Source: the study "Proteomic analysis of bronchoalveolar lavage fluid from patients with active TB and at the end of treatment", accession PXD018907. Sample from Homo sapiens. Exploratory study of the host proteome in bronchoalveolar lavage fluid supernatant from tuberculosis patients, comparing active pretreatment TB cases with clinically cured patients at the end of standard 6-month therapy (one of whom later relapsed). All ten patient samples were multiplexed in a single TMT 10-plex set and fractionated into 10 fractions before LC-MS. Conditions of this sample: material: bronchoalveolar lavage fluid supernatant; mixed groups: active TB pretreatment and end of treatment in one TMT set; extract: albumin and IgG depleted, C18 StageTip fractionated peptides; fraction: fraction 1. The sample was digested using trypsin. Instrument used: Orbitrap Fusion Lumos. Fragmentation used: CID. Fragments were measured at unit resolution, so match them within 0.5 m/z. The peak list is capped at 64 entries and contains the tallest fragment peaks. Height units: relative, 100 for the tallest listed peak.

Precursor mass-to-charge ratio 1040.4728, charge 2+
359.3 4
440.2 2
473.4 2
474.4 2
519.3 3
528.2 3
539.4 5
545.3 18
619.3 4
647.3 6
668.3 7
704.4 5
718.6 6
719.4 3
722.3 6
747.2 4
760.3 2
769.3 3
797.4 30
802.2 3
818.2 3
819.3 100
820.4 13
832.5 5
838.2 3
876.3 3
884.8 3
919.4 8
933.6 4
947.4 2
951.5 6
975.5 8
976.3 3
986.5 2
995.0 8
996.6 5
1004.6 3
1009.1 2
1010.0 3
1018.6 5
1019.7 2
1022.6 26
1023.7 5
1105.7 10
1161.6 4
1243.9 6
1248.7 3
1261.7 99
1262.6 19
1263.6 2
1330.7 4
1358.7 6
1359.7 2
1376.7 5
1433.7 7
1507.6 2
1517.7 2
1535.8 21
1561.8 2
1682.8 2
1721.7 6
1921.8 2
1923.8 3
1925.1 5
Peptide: [+229.1629]-EC[+57.0215]QGN[+0.9840]GVWSGTEPIC[+57.0215]R [almost certain]
Modified residues: a TMT 6/10/11-plex tag on the N-terminus, carbamidomethylation on C2, deamidation on N5 and carbamidomethylation on C15 | Chemical formula: C83[13C]4H135N24[15N]O30S2 | Theoretical neutral mass: 2078.9353 Da | Precursor neutral mass: 2078.931 Da
Labelled peaks: 359.3 = b1 | 519.3 = b2 | 528.2 = y4-NH3 | 545.3 = y4 | 619.3 = a3 | 647.3 = b3 | 704.4 = b4 | 819.3 = b5 | 820.4 = b5 M+1 | 832.5 = y7 | 876.3 = b6 | 919.4 = y8 | 947.4 = a7 | 975.5 = b7 | 1105.7 = y9 | 1161.6 = b8 | 1248.7 = b9 | 1261.7 = y11 | 1262.6 = y11 M+1 | 1358.7 = y12-H2O | 1376.7 = y12 | 1433.7 = y13 | 1517.7 = b12-H2O | 1535.8 = b12 | 1561.8 = y14 | 1721.7 = y15